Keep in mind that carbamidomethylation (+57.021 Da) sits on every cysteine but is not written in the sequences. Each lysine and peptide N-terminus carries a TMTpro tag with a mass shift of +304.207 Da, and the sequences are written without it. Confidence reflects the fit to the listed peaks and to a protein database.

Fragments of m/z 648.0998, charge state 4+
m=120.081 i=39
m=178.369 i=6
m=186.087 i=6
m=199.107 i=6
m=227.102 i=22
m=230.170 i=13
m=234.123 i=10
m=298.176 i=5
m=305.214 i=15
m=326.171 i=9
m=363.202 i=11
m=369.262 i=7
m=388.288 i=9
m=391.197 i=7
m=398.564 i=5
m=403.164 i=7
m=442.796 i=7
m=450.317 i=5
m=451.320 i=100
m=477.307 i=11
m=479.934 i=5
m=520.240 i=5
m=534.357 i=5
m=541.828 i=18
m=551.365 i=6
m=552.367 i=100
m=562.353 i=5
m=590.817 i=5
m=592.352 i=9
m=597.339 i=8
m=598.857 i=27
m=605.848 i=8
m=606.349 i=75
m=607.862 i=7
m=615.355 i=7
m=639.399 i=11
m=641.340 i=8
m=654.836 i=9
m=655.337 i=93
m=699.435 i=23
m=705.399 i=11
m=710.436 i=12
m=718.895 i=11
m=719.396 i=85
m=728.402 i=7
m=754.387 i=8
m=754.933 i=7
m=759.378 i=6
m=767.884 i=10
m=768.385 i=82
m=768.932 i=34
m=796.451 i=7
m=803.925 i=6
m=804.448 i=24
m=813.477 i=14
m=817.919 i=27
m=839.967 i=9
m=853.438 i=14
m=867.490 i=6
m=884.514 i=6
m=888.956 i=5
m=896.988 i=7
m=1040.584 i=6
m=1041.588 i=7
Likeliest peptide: KFS[Phospho]EEPEVAANFTK (0.99)
Modifications: phosphorylation on S3; Calculated mass: 2588.3709 Da; Error: -0.3 ppm; Explained intensity: 76%; Bond coverage: 11 of 13; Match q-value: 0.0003; Protein match: Nucleolar protein 56 (Nop56, Q9D6Z1); Measured neutral mass: 2588.370 Da
Fragment ions: y1 +K (451.320) | y2 +T (552.367) | y3 +F (699.435) | y4 +N (813.477) | y5 +A (884.514) | b1++ +K (369.262) | b2++ +F (442.796) | b4++ +S[Phospho]E (590.817) | b5++ +E (655.337) | b7++ +PE (768.385) | b8++ +V (817.919) | b9++ +A (853.438) | b10++ +A (888.956) | y2-H2O (534.357) | y4-NH3 (796.451) | y5-NH3 (867.490) | b3-H3PO4++ (477.307) | b4-H3PO4++ (541.828) | b5-H3PO4++ (606.349) | b7-H3PO4++ (719.396) | b7-H2O++ (759.378) | b8-H3PO4++ (768.932) | b9-H3PO4++ (804.448) | b10-H3PO4++ (839.967) | b11-H3PO4++ (896.988) | AN internal (186.087) | EP-CO internal (199.107) | EP internal (227.102) | PEV internal (326.171) | immonium F (120.081) | intact tag (305.214)

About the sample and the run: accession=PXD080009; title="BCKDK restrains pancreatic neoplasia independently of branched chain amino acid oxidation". In terms of species, the sample is from Mus musculus. Sample details: material: pancreas tissue; extract: phosphopeptide enrichment (Fe-NTA). The protein sample was treated with trypsin for digestion. Note that the data were acquired on Orbitrap Fusion Lumos with HCD fragmentation.